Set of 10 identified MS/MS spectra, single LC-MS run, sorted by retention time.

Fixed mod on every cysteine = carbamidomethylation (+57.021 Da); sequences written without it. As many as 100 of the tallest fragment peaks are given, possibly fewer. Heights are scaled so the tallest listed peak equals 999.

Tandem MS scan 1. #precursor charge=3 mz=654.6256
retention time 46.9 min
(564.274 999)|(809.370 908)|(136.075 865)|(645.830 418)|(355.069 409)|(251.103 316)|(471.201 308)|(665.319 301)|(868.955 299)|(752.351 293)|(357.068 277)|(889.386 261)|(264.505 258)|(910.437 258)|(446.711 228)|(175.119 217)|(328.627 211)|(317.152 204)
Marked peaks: 175.119: y1, 564.274: y5, 665.319: y6, 752.351: y7, 809.370: y8, 910.437: y9, 889.386: b8, 446.711: y9-H2O++, 136.075: Y immonium
Interpretation: AGRENM(ox)VDYTGSTSSQSR (prob. 0.90)

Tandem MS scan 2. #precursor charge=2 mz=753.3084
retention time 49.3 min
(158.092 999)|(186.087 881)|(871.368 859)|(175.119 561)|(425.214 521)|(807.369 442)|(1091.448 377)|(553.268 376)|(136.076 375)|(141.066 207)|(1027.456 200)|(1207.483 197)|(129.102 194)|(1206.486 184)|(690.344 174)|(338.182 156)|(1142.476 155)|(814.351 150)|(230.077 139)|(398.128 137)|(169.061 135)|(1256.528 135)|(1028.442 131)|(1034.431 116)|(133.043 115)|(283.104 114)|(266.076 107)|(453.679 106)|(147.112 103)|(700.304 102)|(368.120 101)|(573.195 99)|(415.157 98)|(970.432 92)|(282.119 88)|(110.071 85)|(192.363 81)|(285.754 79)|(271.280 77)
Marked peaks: 175.119: y1, 338.182: y2, 425.214: y3, 553.268: y4, 700.304: y5, 814.351: y6, 871.368: y7, 1034.431: y8, 1091.448: y9, 1206.486: y10, 186.087: b2, 415.157: b4, 807.369: y7-CH4SO, 970.432: y8-CH4SO, 1027.456: y9-CH4SO, 1256.528: y11-CH4SO, 169.061: b2-NH3, 282.119: b3-H2O, 283.104: b3-NH3, 398.128: b4-NH3, 158.092: a2, 230.077: internal ND, 136.076: Y immonium, 1207.483: y10 iso1
Interpretation: NANDGYGNM(ox)QSYR (prob. 0.99)

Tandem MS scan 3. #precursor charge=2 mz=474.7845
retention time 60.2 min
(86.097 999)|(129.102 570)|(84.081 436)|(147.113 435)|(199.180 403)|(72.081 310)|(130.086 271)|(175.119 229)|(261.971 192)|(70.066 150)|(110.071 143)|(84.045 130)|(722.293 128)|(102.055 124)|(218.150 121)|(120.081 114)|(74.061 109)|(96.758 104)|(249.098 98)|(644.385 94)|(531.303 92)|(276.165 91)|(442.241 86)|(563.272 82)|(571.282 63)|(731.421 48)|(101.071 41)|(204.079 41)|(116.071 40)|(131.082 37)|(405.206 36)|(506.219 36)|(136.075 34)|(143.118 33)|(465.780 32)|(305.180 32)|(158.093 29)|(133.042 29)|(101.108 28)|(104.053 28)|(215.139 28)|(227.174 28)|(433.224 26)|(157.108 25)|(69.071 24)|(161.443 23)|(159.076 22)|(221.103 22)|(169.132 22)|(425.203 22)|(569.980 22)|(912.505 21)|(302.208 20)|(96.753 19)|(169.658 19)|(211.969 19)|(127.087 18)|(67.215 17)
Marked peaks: 147.113: y1, 218.150: y2, 305.180: y3, 531.303: b4, 644.385: b5, 731.421: b6, 129.102: y1-H2O, 130.086: y1-NH3, 465.780: precursor-H2O++, 72.081: V immonium, 84.045: Q-NH3 immonium, 84.081: K-NH3 immonium, 86.097: L/I immonium, 101.071: Q immonium, 101.108: K immonium, 120.081: F immonium
Interpretation: RQFVLSAK (prob. 0.95)

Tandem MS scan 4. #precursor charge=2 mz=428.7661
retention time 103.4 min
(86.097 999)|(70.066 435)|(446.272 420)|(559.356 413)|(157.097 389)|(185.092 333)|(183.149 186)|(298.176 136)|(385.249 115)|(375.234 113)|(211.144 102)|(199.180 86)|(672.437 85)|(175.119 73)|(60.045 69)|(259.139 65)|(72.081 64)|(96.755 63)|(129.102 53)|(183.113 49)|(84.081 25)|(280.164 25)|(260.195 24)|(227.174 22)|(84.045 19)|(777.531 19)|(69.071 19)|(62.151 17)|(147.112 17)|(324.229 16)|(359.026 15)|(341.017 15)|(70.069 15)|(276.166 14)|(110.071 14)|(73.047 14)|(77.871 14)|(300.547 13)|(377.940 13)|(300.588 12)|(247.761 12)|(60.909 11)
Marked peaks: 175.119: y1, 276.166: y2, 375.234: y3, 446.272: y4, 559.356: y5, 672.437: y6, 385.249: y7++, 185.092: b2, 298.176: b3, 259.139: y2-NH3, 280.164: b3-H2O, 60.045: a1, 157.097: a2, 183.149: internal PI-CO, 199.180: internal II-CO, 211.144: internal PI, 227.174: internal II, 324.229: internal PII, 70.066: P immonium, 72.081: V immonium, 86.097: L/I immonium
Interpretation: SPIIAVTR (prob. 0.99)

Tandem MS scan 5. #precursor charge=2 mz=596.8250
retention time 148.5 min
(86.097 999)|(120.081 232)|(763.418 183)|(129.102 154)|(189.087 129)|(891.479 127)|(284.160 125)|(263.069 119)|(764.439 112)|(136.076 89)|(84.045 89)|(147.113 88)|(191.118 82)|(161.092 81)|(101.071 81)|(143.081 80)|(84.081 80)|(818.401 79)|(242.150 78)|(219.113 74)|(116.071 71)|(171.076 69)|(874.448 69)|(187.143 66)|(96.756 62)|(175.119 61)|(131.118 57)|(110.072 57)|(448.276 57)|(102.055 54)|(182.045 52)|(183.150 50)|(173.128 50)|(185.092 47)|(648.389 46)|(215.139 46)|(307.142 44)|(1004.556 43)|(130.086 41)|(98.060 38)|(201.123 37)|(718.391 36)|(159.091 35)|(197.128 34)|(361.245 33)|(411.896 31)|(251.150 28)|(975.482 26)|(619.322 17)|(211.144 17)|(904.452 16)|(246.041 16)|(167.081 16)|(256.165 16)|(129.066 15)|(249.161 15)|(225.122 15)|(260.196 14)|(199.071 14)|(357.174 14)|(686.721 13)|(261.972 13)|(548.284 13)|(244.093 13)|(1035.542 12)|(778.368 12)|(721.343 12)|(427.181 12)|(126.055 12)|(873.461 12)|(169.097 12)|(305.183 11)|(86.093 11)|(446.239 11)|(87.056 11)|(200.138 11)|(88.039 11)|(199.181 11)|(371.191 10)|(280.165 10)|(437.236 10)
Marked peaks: 147.113: y1, 260.196: y2, 361.245: y3, 448.276: y4, 648.389: y6, 763.418: y7, 891.479: y8, 446.239: y8++, 1004.556: y9, 189.087: b2, 129.102: y1-H2O, 130.086: y1-NH3, 873.461: y8-H2O, 874.448: y8-NH3, 437.236: y8-H2O++, 171.076: b2-H2O, 284.160: b3-H2O, 161.092: a2, 173.128: internal SL-CO, 187.143: internal TI-CO, 197.128: internal TI-H2O, 201.123: internal SL, 215.139: internal TI, 242.150: internal IQ, 244.093: internal QD, 357.174: internal IQD, 84.045: Q-NH3 immonium, 84.081: K-NH3 immonium, 86.097: L/I immonium, 88.039: D immonium, 101.071: Q immonium
Interpretation: STIQDSLSTLK (prob. 0.99)
Another precursor seems to contribute: FAAGEVAGALCK (2+, m/z 597.30): 219.113: b2, 307.142: y2, 548.284: y5, 619.322: y6, 718.391: y7, 904.452: y9

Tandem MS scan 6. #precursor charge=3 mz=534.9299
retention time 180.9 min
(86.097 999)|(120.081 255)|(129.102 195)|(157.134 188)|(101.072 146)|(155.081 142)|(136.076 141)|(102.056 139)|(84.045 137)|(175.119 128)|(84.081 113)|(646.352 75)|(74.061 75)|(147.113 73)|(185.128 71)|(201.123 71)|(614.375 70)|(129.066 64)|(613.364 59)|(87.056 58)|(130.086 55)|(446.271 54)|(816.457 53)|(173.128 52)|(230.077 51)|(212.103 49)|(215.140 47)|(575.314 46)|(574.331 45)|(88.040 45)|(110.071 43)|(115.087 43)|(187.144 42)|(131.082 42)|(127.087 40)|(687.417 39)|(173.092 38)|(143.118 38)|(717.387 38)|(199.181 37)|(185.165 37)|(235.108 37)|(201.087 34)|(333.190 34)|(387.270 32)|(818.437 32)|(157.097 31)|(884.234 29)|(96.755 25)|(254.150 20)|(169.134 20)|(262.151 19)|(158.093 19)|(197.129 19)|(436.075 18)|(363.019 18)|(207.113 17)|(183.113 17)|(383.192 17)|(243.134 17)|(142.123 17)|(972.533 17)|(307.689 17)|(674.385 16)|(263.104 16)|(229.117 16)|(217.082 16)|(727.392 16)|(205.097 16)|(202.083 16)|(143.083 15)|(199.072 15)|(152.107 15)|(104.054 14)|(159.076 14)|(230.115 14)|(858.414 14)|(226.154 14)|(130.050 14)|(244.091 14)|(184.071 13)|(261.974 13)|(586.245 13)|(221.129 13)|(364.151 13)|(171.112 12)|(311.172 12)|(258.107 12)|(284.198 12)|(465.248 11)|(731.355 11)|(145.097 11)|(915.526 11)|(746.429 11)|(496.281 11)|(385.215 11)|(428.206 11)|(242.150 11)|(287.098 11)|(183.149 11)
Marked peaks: 175.119: y1, 262.151: y2, 333.190: y3, 446.271: y4, 575.314: y5, 646.352: y6, 717.387: y7, 818.437: y8, 230.077: b2, 287.098: b3, 586.245: b6, 158.093: y1-NH3, 87.056: a1, 202.083: a2, 244.091: internal DGA, 258.107: internal GAE, 74.061: T immonium, 84.045: E-H2O immonium, 86.097: L/I immonium, 88.040: D immonium, 101.072: Q immonium, 102.056: E immonium
Interpretation: NDGAEVAQTAAELASR (prob. 0.99)

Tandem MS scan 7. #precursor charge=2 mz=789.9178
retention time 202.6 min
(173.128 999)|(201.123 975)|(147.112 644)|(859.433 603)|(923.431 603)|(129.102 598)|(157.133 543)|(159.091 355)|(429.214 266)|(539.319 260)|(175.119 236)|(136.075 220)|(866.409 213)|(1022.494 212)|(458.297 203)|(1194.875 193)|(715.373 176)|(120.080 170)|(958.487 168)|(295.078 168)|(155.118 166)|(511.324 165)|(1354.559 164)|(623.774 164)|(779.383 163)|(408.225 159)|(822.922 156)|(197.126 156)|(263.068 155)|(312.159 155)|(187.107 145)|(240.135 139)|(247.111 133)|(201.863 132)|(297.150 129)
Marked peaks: 147.112: y1, 779.383: y6, 866.409: y7, 923.431: y8, 1022.494: y9, 201.123: b2, 129.102: y1-H2O, 859.433: y8-CH4SO, 539.319: b6-H2O, 173.128: a2, 295.078: internal M(ox)M(ox)
Interpretation: SIVGSLVGSPIM(ox)M(ox)QK (prob. 0.90)

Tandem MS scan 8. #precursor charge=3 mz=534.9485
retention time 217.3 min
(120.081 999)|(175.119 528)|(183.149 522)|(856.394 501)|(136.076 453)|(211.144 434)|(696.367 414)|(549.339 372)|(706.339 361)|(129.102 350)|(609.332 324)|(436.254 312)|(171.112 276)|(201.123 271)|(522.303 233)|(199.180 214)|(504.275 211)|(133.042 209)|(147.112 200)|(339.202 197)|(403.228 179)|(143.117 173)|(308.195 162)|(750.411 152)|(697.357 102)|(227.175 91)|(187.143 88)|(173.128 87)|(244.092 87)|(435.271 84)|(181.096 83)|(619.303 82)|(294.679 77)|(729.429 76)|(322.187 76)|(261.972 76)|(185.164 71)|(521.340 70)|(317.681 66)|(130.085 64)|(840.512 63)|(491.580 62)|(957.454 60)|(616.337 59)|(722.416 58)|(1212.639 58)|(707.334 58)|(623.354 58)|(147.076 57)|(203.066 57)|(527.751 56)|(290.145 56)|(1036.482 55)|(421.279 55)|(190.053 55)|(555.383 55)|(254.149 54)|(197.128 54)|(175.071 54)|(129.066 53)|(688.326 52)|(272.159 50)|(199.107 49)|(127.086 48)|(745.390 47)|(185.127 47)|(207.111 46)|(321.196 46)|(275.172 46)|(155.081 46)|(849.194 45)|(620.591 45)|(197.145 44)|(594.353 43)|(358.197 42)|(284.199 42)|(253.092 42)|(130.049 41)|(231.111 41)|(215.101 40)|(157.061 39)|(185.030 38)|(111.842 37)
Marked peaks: 175.119: y1, 322.187: y2, 435.271: y3, 522.303: y4, 609.332: y5, 696.367: y6, 856.394: y7, 957.454: y8, 527.751: y9++, 211.144: b2, 308.195: b3, 421.279: b4, 549.339: b5, 1036.482: y9-H2O, 729.429: b7-H2O, 183.149: a2, 521.340: a5, 147.076: internal SS-CO, 157.061: internal SS-H2O, 171.112: internal PT-CO, 173.128: internal SL-CO, 175.071: internal SS, 181.096: internal PT-H2O, 199.107: internal PT, 201.123: internal SL, 339.202: internal PIQ, 436.254: internal PPIQ, 120.081: F immonium, 133.042: C(cam) immonium
Interpretation: LPPIQPTCSSSLFR (prob. 0.99)

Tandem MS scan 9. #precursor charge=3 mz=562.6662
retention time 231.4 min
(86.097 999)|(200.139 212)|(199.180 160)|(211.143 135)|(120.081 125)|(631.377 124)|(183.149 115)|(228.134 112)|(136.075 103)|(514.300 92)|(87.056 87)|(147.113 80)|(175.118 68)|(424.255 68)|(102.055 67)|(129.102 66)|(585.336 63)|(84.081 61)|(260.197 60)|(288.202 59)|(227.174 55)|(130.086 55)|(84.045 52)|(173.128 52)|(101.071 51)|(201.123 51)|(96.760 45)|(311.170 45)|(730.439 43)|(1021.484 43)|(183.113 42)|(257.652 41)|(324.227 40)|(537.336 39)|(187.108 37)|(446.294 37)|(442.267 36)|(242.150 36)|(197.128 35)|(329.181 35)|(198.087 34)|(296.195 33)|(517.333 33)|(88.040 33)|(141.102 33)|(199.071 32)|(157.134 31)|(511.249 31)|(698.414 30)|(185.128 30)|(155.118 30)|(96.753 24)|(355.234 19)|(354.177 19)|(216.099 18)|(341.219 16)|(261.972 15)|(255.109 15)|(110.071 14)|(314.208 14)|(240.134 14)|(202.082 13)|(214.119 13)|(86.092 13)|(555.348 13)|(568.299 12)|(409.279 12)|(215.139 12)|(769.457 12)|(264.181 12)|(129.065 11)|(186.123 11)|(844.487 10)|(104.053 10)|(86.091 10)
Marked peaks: 147.113: y1, 260.197: y2, 446.294: y4, 517.333: y5, 631.377: y6, 730.439: y7, 844.487: y8, 227.174: b2, 355.234: b3, 442.267: b4, 555.348: b5, 129.102: y1-H2O, 130.086: y1-NH3, 215.139: y4-NH3++, 424.255: b4-H2O, 537.336: b5-H2O, 199.180: a2, 173.128: internal SI-CO, 183.113: internal SI-H2O, 186.123: internal NV-CO, 187.108: internal SV, 198.087: internal QS-H2O, 201.123: internal SI, 202.082: internal SN, 214.119: internal NV, 216.099: internal QS, 242.150: internal IQ, 296.195: internal SII-H2O, 311.170: internal IQS-H2O, 314.208: internal SII, 329.181: internal IQS, 84.045: Q-NH3 immonium, 84.081: K-NH3 immonium, 86.097: L/I immonium, 87.056: N immonium, 101.071: Q immonium
Interpretation: IIQSIISSNVNASVLK (prob. 0.99)
Another precursor seems to contribute: FAM(ox)DGYSEALAPELR (3+, m/z 562.60): 175.118: y1, 288.202: y2, 514.300: y4, 585.336: y5, 698.414: y6, 769.457: y7

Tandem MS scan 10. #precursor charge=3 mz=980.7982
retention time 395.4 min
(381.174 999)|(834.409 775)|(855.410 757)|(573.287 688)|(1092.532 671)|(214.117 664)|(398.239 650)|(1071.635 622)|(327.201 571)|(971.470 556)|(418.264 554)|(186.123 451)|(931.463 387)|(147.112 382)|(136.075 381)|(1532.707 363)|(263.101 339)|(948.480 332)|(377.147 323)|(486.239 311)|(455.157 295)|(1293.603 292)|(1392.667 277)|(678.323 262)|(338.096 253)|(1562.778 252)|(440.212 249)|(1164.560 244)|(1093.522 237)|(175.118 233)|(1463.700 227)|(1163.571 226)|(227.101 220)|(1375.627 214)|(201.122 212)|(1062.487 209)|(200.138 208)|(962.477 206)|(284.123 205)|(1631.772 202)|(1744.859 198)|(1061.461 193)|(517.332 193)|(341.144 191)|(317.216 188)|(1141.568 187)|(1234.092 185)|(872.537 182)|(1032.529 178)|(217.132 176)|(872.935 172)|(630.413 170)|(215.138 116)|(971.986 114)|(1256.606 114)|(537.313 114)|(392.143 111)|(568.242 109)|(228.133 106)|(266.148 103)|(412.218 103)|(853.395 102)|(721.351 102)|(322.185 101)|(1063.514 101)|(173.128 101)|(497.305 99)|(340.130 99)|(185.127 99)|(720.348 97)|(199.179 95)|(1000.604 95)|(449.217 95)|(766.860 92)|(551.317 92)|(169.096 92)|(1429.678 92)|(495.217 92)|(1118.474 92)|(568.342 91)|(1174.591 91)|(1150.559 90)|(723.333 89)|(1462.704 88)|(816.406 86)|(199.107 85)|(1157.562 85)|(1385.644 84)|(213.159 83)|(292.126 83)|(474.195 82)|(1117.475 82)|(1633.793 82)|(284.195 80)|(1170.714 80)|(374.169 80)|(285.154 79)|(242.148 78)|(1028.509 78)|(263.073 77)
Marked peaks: 147.112: y1, 449.217: y4, 678.323: y7, 834.409: y9, 971.470: y10, 486.239: y10++, 1141.568: y12, 1256.606: y13, 1385.644: y14, 1532.707: y15, 766.860: y15++, 1631.772: y16, 1744.859: y17, 872.935: y17++, 1092.532: y21++, 1234.092: y24++, 855.410: y25+++, 263.101: b2, 377.147: b3, 474.195: b4, 200.138: y2-H2O, 201.122: y2-NH3, 228.133: internal GVA, 242.148: internal VAA, 266.148: internal PPA, 284.123: internal PAD, 327.201: internal NVL, 341.144: internal PEN, 381.174: internal PPAD, 392.143: internal FED, 440.212: internal PENV
Interpretation: FDNPPADPENVLVFEDAVHGVAASCAAK (prob. 0.99)

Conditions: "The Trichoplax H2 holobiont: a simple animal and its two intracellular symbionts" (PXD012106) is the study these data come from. The origin of the sample is Trichoplax sp. H2. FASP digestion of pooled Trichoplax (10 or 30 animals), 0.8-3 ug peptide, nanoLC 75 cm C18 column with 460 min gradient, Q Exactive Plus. Experimental condition: material: whole animals. The protease here was trypsin. The fragments were produced by HCD.